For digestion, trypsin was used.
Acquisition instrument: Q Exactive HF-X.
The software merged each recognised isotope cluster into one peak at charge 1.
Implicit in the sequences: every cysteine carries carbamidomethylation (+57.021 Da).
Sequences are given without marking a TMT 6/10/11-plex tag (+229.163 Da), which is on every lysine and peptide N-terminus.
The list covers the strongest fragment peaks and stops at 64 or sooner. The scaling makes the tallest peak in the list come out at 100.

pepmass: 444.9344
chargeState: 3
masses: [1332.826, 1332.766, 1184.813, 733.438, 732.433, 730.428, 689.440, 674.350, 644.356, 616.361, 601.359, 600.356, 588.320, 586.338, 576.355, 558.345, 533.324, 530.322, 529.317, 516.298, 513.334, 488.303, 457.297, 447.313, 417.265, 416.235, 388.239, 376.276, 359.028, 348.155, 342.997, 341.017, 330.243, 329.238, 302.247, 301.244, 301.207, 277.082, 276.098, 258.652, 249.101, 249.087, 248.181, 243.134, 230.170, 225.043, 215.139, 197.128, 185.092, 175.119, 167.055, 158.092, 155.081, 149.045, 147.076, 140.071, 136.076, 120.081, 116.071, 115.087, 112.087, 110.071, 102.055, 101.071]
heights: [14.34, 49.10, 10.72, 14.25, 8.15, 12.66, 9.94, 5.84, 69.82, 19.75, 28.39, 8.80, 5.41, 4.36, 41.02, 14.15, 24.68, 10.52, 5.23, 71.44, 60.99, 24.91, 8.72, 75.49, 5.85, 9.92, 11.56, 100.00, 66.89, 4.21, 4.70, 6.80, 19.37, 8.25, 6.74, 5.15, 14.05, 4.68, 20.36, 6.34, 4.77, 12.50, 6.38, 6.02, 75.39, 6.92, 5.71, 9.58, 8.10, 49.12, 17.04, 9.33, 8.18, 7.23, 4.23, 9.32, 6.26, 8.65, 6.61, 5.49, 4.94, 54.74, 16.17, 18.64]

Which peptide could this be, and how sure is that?
ASGAQLEAK
Match probability: 0.99

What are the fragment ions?
imm. Q 101.071; imm. E 102.055; intact tag 230.170; b1 301.207; y1 376.276; b2 388.239; a3 417.265; y2 447.313; a4 488.303; b4 516.298; y3-H2O 558.345; y3 576.355; a5 616.361; b5 644.356; y4 689.440

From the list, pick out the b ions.
b1, b2, b4 and b5.